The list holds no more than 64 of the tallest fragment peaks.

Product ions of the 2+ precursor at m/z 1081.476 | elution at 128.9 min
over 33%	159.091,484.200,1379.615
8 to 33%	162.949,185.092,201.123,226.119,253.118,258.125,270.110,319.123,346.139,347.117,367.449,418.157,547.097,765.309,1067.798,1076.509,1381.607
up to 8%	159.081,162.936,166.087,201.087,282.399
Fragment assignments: 159.091 immonium W | 166.087 y1 | 201.087 b2 | 253.118 y2 | 258.125 internal-WA | 319.123 internal-C(cam)W-CO | 346.139 b3-H2O | 347.117 internal-C(cam)W | 418.157 internal-C(cam)WA | 1076.509 b9 | 1379.615 b12
Peptide: EAYNLVRDDTSDIC(cam)WASF (90%)
Mods: carbamidomethylation on C14 | Elemental formula: C94H136N24O33S | Calculated monoisotopic mass: 2160.9422 Da | Backbone bonds with an ion: 5 of 17 | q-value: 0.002 | Observed mass: 2160.937 Da | Specificity: one end was not made by the enzyme | Order taken from the database: E1-A2, Y3-D9, T10-D12, I13-A16

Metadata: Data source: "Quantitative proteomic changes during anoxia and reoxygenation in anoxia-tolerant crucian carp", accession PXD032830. The sample: organism: Carassius carassius. Protein digestion was performed with trypsin. Run on Q Exactive.